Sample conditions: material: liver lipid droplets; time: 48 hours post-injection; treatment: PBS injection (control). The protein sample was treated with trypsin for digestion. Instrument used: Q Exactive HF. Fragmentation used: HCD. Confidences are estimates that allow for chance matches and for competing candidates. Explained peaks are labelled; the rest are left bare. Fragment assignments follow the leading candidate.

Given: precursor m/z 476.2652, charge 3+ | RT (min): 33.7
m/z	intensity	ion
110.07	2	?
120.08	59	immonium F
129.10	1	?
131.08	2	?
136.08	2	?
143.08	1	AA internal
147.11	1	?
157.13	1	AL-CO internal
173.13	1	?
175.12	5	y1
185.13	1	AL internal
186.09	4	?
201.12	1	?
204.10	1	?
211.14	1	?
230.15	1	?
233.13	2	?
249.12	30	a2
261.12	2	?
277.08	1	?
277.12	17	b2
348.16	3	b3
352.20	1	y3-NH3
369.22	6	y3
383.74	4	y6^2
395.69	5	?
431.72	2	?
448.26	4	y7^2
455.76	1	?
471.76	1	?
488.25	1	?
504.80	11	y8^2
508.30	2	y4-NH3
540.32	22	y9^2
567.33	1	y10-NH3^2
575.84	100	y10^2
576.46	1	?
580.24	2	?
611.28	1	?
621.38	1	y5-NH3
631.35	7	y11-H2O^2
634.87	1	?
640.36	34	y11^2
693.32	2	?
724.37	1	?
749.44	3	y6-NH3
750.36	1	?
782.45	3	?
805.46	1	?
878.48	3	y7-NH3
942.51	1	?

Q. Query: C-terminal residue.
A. Arginine, i.e. R.

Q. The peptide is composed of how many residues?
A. It has 12 residues.

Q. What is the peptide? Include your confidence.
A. FEAALEQLRPPR
Conf.: 99%